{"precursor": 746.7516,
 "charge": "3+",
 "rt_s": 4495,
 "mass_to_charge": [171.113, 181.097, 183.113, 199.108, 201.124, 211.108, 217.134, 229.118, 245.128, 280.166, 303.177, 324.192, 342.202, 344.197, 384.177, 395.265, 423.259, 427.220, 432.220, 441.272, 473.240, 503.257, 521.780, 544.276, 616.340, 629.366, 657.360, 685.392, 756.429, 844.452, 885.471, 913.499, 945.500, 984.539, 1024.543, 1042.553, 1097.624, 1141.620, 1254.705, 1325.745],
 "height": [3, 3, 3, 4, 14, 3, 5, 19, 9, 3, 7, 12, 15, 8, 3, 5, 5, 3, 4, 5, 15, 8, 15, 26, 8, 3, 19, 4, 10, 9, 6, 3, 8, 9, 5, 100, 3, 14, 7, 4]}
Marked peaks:
- y9, 1042.553
- PFVEA internal, 544.276
- b2, 229.118
- PFVEAI internal, 657.360
- y9(2+), 521.780
- b3, 342.202
- PFVE internal, 473.240
- y10, 1141.620
- a2, 201.124
- b3-18, 324.192
- y7, 844.452
- PF internal, 245.128
- b9, 984.539
- y8, 945.500
- y4, 503.257
- y5, 616.340
- VPF internal, 344.197
- y2, 303.177
- y11, 1254.705
- b4, 441.272
- y9-18, 1024.543
- b4-18, 423.259
- PF-28 internal, 217.134
- b6, 685.392
- y12, 1325.745
- y3, 432.220
- PT internal, 199.108
- b8, 913.499
- b10, 1097.624
- PT-28 internal, 171.113
- PTVE internal, 427.220
- b2-18, 211.108
- PT-18 internal, 181.097
Rank 1: EVLVPFVEAIVPTVELAEQR
Confidence in the match: very high
Modified residues: none
Formula: C103H168N24O31
Calculated monoisotopic mass: 2237.2307 Da
Mass error: +1.0 ppm
Share of listed intensity explained: 92%
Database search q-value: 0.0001
Protein match: Ribosome maturation factor RimM (rimM, P74035)
Neutral mass: 2237.233 Da
Residues the ladder does not order: E1-V2, P5-F6, V7-E8, V14-E15, Q19-R20

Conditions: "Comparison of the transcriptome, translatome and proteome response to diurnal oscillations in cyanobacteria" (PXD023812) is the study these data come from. The sample was sourced from Synechocystis sp. PCC 6803 substr. GT-I. Enzyme used for proteolysis: trypsin. Instrument used: Q Exactive HF. Fragmentation used: HCD.